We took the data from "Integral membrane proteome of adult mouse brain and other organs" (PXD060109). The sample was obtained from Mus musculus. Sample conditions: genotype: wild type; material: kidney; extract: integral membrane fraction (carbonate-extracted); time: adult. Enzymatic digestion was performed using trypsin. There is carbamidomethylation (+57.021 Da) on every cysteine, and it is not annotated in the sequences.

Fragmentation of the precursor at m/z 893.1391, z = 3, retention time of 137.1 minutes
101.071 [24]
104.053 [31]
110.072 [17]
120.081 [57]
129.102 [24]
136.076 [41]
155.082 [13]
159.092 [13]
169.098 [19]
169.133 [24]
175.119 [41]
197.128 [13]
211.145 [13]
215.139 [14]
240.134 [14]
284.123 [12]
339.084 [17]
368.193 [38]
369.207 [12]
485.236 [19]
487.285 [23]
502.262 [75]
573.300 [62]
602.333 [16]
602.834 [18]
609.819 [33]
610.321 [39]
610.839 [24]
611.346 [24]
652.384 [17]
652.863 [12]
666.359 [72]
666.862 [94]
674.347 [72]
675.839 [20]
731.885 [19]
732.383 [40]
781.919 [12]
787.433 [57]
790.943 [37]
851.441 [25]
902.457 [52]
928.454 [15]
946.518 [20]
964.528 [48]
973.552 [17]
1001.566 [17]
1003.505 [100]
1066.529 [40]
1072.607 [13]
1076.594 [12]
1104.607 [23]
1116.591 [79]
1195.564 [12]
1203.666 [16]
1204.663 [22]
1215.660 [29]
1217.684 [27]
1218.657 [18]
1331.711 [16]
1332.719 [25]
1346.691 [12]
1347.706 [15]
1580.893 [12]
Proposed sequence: IPSALMHTLPAAQMVITDLTAPTER (confidence 99%)
Modified residues: none
Formula: C117H197N31O36S2
Mass error: -0.9 ppm
Share of listed intensity explained: 65%
Bond coverage: 14 of 24
Precursor neutral mass: 2676.395 Da
Order not shown by the fragments: I1-P2, S3-T8, P10-A12, P22-E24
Fragment matches: 101.071 is Imm-Q; 104.053 is Imm-M; 110.072 is Imm-H; 169.098 is internal PA; 175.119 is y1; 197.128 is internal TL-H2O; 211.145 is b2; 215.139 is internal TL; 240.134 is internal PAA; 368.193 is internal PAAQ; 485.236 is y4-NH3; 502.262 is y4; 573.300 is y5; 602.333 is b12++; 602.834 is b12++ iso1; 666.359 is b13++; 666.862 is b13++ iso1; 674.347 is y6; 731.885 is b14++; 732.383 is b7-H2O; 787.433 is y7; 851.441 is b8; 902.457 is y8; 946.518 is b9-H2O; 964.528 is b9; 1003.505 is y9; 1116.591 is y10; 1203.666 is b12; 1204.663 is b12 iso1; 1215.660 is y11; 1331.711 is b13; 1332.719 is b13 iso1; 1346.691 is y12; 1347.706 is y12 iso1